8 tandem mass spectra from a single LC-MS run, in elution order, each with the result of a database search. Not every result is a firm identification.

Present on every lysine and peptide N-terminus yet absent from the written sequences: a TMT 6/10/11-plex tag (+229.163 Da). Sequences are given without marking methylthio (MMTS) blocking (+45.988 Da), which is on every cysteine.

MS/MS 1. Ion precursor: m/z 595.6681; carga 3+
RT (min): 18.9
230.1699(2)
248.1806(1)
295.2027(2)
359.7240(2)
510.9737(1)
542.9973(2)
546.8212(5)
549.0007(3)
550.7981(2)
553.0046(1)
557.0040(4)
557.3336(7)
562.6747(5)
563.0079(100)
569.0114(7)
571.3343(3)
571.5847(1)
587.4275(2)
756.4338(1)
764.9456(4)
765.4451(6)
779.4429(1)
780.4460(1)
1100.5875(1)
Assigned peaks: 295.2027 (y3²⁺), 359.7240 (y4²⁺), 587.4275 (b1), 1100.5875 (y8-H3PO4), 550.7981 (y8-H3PO4²⁺), 563.0079 (precursor-H3PO4³⁺), 230.1699 (intact tag)
Top hit: KPSS(ph)EEGKR
Reliability: 0.55
Could also be: KPS(ph)SEEGKR, 0.35
Positional isomers that this scan does not fully resolve.
Precursor neutral mass: 1783.982 Da

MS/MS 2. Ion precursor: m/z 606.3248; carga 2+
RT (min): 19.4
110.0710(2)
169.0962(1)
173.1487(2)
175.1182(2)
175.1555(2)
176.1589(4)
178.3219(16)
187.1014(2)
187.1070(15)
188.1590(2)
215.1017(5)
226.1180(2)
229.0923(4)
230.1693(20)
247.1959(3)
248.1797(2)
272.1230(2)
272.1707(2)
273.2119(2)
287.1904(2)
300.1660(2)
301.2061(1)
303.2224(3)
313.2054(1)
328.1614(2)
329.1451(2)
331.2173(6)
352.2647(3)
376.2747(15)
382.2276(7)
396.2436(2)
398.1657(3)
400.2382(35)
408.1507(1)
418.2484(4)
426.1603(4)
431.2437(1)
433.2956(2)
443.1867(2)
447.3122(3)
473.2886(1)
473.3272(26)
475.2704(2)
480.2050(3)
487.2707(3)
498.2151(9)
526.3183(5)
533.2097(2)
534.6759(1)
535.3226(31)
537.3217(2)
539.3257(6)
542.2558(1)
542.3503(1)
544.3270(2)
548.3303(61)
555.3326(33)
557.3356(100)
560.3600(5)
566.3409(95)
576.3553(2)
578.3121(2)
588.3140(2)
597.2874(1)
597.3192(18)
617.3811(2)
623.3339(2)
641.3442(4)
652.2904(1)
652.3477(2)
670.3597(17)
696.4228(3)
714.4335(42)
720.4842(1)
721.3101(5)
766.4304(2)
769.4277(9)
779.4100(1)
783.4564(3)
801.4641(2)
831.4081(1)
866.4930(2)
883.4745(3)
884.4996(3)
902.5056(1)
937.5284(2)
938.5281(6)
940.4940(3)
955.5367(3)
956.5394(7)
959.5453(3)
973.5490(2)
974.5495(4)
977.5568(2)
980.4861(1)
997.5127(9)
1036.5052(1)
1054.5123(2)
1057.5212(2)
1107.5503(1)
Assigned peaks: 376.2747 (y1), 473.3272 (y2), 560.3600 (y3), 617.3811 (y4), 714.4335 (y5), 331.2173 (b1), 498.2151 (b2), 652.2904 (b4), 542.3503 (y3-H2O), 696.4228 (y5-H2O), 783.4564 (y6-H3PO4), 400.2382 (b2-H3PO4), 480.2050 (b2-H2O), 641.3442 (b5-H3PO4), 721.3101 (b5-H2O), 303.2224 (a1), 557.3356 (precursor-H3PO4²⁺), 597.3192 (precursor-H2O²⁺), 230.1693 (intact tag)
Top hit: TS(ph)PGSPK
Reliability: 0.98
Could also be: n/a
Formula: C44[13C]8H89N10[15N]2O18P
Calculated mass: 1210.6364 Da
Share of listed intensity explained: 40%
Backbone bonds with an ion: 6 of 6
Precursor neutral mass: 1210.635 Da

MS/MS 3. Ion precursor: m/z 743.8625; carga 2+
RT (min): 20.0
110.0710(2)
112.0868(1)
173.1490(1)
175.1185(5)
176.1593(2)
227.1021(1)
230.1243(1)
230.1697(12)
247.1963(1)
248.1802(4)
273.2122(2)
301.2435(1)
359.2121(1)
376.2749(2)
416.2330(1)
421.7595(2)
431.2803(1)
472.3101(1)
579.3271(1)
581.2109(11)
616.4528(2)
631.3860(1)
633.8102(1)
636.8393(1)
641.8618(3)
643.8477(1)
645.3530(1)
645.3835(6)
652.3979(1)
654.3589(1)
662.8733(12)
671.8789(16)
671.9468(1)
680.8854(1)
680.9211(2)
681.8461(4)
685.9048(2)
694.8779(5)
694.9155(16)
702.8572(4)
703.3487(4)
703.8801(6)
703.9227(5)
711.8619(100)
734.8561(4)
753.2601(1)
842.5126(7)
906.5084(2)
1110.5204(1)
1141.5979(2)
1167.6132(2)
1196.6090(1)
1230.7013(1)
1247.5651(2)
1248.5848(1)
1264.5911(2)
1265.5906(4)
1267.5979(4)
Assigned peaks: 175.1185 (y1), 581.2109 (y3), 753.2601 (y5), 1110.5204 (y6), 906.5084 (b4), 842.5126 (b4-CH4SO), 694.8779 (precursor-H3PO4²⁺), 711.8619 (precursor-CH4SO²⁺), 734.8561 (precursor-H2O²⁺), 112.0868 (R-NH3 immonium), 230.1697 (intact tag)
Top hit: M(ox)KGDY(ph)YR
Reliability: 0.45
Could also be: M(ox)KGDYY(ph)R, 0.40
Positional isomers that this scan does not fully resolve.
Precursor neutral mass: 1485.710 Da

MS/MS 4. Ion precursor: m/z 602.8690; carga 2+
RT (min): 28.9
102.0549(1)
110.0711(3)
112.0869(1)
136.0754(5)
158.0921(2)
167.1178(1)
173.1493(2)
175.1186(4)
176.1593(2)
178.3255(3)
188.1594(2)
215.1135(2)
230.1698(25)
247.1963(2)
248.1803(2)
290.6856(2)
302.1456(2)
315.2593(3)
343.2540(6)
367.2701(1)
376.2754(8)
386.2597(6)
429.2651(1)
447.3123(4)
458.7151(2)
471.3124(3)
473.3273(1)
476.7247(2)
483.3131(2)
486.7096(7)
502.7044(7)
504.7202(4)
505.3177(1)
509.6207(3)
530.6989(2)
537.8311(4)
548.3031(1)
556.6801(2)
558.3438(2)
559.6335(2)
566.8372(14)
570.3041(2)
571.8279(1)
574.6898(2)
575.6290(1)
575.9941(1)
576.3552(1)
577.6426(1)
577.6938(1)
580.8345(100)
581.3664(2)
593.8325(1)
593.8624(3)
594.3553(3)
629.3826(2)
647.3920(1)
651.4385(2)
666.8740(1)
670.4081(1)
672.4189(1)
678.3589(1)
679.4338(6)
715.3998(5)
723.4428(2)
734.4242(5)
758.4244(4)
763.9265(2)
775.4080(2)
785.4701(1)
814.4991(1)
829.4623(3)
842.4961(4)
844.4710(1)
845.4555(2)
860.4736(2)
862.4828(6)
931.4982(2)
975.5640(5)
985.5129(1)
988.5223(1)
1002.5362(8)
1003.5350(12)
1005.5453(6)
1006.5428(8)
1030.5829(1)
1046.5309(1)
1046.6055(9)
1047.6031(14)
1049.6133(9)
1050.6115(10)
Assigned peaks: 376.2754 (y1), 447.3123 (y2), 576.3552 (y3), 647.3920 (y4), 734.4242 (y5), 862.4828 (y6), 343.2540 (b1), 471.3124 (b2), 558.3438 (b3), 629.3826 (b4), 758.4244 (b5), 829.4623 (b6), 844.4710 (y6-H2O), 845.4555 (y6-NH3), 315.2593 (a1), 593.8624 (precursor-H2O²⁺), 594.3553 (precursor-NH3²⁺), 102.0549 (E immonium), 230.1698 (intact tag)
Top hit: LQSAEAK
Reliability: 0.90
Could also be: n/a
Formula: C47[13C]8H95N11[15N]2O16
Calculated mass: 1203.7229 Da
Share of listed intensity explained: 20%
Backbone bonds with an ion: 6 of 6
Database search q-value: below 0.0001
Precursor neutral mass: 1203.723 Da

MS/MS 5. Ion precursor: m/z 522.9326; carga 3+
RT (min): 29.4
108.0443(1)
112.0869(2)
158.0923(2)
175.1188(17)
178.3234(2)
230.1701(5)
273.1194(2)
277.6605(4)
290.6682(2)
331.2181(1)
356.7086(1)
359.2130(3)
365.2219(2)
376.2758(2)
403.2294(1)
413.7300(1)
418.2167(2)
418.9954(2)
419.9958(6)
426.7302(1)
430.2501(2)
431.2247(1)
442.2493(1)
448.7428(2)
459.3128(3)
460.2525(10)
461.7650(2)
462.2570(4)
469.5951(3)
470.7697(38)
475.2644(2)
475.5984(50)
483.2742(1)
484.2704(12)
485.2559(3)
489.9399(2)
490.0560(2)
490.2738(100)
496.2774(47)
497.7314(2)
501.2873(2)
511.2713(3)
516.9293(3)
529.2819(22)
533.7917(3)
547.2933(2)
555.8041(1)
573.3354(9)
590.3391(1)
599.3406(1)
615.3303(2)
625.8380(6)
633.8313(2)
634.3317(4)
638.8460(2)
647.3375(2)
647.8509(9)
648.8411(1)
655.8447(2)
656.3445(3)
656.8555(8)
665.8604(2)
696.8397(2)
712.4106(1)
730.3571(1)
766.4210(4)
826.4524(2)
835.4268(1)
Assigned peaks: 175.1188 (y1), 403.2294 (y3), 460.2525 (y4), 573.3354 (y5), 365.2219 (y6²⁺), 470.7697 (y8²⁺), 359.2130 (b1), 497.7314 (b6²⁺), 696.8397 (b10²⁺), 158.0923 (y1-NH3), 273.1194 (y2-NH3), 712.4106 (y6-NH3), 356.7086 (y6-NH3²⁺), 826.4524 (y7-NH3), 413.7300 (y7-NH3²⁺), 461.7650 (y8-H2O²⁺), 462.2570 (y8-NH3²⁺), 555.8041 (y10-H3PO4²⁺), 442.2493 (b2-H3PO4), 529.2819 (b3-H3PO4), 448.7428 (b6-H3PO4²⁺), 533.7917 (b8-H3PO4²⁺), 590.3391 (b9-H3PO4²⁺), 647.8509 (b10-H3PO4²⁺), 331.2181 (a1), 490.2738 (precursor-H3PO4³⁺), 516.9293 (precursor-H2O³⁺), 112.0869 (R-NH3 immonium), 230.1701 (intact tag)
Top hit: ET(ph)SPNRIGLDR
Reliability: 0.55
Could also be: ETS(ph)PNRIGLDR, 0.40
Positional isomers that this scan does not fully resolve.
Precursor neutral mass: 1565.776 Da

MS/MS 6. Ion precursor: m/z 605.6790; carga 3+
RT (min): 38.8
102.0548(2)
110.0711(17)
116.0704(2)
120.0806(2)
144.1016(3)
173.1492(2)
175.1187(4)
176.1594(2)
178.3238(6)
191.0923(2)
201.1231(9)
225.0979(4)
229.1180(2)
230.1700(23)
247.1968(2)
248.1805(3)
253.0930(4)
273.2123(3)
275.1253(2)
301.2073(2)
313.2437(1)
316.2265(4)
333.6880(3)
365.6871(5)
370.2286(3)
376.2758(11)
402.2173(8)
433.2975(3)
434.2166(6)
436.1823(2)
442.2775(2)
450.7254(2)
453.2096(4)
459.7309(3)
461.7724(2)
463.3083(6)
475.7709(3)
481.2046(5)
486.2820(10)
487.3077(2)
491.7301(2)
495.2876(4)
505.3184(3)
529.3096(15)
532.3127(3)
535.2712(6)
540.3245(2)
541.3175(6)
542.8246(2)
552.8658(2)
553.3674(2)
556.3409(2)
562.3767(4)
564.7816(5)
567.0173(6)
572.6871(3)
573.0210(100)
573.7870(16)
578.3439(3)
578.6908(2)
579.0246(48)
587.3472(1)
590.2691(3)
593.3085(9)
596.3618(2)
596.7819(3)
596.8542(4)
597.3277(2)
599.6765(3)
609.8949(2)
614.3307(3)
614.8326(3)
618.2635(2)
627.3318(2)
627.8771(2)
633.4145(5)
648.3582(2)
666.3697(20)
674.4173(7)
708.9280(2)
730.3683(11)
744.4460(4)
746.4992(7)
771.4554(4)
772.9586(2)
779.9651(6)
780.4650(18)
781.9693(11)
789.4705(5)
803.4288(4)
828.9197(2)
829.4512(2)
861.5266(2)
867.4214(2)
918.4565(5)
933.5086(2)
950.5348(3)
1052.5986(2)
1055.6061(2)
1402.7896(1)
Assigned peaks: 376.2758 (y1), 463.3083 (y2), 562.3767 (y3), 633.4145 (y4), 746.4992 (y5), 861.5266 (y6), 609.8949 (y7²⁺), 674.4173 (y8²⁺), 301.2073 (b1), 535.2712 (b5²⁺), 627.3318 (b7²⁺), 708.9280 (y9-H3PO4²⁺), 370.2286 (b2-H3PO4), 486.2820 (b5-H3PO4²⁺), 542.8246 (b6-H3PO4²⁺), 578.3439 (b7-H3PO4²⁺), 627.8771 (b8-H3PO4²⁺), 273.2123 (a1), 573.0210 (precursor-H3PO4³⁺), 599.6765 (precursor-H2O³⁺), 102.0548 (E immonium), 230.1700 (intact tag)
Top hit: AS(ph)EKDIAVSK
Reliability: 0.99
Could also be: n/a
Formula: C68[13C]12H139N15[15N]3O26P
Calculated mass: 1814.0159 Da
Share of listed intensity explained: 35%
Backbone bonds with an ion: 9 of 9
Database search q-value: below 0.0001
Precursor neutral mass: 1814.015 Da

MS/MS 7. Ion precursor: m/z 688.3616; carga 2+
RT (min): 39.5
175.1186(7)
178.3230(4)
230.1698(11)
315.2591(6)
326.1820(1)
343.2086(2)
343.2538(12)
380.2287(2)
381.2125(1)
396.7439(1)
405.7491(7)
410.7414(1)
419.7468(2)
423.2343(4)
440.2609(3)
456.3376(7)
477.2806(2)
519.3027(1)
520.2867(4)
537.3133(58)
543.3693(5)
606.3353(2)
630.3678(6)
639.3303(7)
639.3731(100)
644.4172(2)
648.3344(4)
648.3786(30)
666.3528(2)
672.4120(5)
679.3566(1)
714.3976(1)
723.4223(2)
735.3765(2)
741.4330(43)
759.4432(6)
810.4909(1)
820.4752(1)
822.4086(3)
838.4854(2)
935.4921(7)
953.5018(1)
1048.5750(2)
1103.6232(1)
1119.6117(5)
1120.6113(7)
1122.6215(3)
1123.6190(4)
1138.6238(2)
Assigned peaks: 175.1186 (y1), 343.2086 (y3), 440.2609 (y4), 537.3133 (y5), 343.2538 (b1), 456.3376 (b2), 543.3693 (b3), 672.4120 (b4), 326.1820 (y3-NH3), 423.2343 (y4-NH3), 520.2867 (y5-NH3), 606.3353 (y6-H3PO4), 735.3765 (y7-H3PO4), 822.4086 (y8-H3PO4), 935.4921 (y9-H3PO4), 741.4330 (b5-H3PO4), 838.4854 (b6-H3PO4), 1103.6232 (b9-H3PO4), 315.2591 (a1), 644.4172 (a4), 639.3731 (precursor-H3PO4²⁺), 679.3566 (precursor-H2O²⁺), 230.1698 (intact tag)
Top hit: ILSES(ph)PPPAR
Reliability: 0.99
Could also be: n/a
Formula: C55[13C]4H100N14[15N]O20P
Calculated mass: 1374.7111 Da
Share of listed intensity explained: 73%
Backbone bonds with an ion: 8 of 9
Precursor neutral mass: 1374.709 Da

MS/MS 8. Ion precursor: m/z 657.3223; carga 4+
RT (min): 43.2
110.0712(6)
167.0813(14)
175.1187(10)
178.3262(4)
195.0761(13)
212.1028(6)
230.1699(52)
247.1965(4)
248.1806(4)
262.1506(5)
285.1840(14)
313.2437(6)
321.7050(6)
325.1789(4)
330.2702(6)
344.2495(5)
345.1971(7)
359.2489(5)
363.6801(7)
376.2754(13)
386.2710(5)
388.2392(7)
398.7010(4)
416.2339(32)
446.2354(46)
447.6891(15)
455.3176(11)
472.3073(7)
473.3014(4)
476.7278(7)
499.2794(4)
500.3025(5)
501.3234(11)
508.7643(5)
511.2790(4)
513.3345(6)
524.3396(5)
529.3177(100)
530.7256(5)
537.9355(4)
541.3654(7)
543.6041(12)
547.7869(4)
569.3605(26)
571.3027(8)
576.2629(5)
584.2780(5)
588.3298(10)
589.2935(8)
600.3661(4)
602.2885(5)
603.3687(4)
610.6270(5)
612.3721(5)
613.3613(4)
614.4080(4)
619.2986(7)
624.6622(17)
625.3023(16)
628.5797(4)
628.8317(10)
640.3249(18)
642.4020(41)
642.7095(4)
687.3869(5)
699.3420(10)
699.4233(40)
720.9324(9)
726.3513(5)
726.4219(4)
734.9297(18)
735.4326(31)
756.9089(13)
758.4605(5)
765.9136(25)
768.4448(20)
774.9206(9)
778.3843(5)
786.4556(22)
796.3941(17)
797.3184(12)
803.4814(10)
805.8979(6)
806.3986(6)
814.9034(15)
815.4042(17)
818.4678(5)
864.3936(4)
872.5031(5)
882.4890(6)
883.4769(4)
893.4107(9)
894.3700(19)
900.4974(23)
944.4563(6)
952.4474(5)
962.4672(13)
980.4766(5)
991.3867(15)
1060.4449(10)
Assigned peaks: 175.1187 (y1), 262.1506 (y2), 446.2354 (y4), 797.3184 (y7), 894.3700 (y8), 447.6891 (y8²⁺), 576.2629 (y13³⁺), 345.1971 (b1), 416.2339 (b2), 529.3177 (b3), 642.4020 (b4), 699.4233 (b5), 786.4556 (b6), 900.4974 (b7), 734.9297 (b10²⁺), 602.2885 (y6-H3PO4), 699.3420 (y7-H3PO4), 796.3941 (y8-H3PO4), 398.7010 (y8-H3PO4²⁺), 1060.4449 (y10-H3PO4), 530.7256 (y10-H3PO4²⁺), 814.9034 (y13-H3PO4²⁺), 768.4448 (b6-H2O), 882.4890 (b7-H2O), 883.4769 (b7-NH3), 726.4219 (b10-NH3²⁺), 388.2392 (a2), 501.3234 (a3), 614.4080 (a4), 758.4605 (a6), 872.5031 (a7), 212.1028 (internal NP), 455.3176 (internal KP), 472.3073 (internal NK), 569.3605 (internal PNK), 230.1699 (intact tag), 735.4326 (b10²⁺ iso1), 815.4042 (y13-H3PO4²⁺ iso1)
Top hit: DALLGSNPNKPS(ph)PPSS(ph)PSSR
Reliability: 0.80
Could also be: DALLGSNPNKPS(ph)PPS(ph)SPSSR, 0.20
Positional isomers that this scan does not fully resolve.
Precursor neutral mass: 2625.260 Da

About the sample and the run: The sample comes from Mus musculus. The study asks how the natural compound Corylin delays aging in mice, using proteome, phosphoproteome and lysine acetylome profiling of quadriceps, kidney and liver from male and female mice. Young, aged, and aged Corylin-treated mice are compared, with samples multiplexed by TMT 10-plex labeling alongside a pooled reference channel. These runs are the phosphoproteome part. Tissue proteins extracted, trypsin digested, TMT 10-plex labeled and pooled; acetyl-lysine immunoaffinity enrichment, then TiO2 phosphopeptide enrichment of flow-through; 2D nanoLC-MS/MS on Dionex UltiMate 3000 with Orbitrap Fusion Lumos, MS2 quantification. Experimental condition: strain: C57BL/6J; material: quadriceps muscle; extract: TiO2 phosphopeptide enrichment (acetyl-lysine flow-through); sex: female; mixed groups: young, aged, aged + Corylin, pooled reference. Protein digestion was performed with trypsin. Note that the instrument was Orbitrap Fusion Lumos.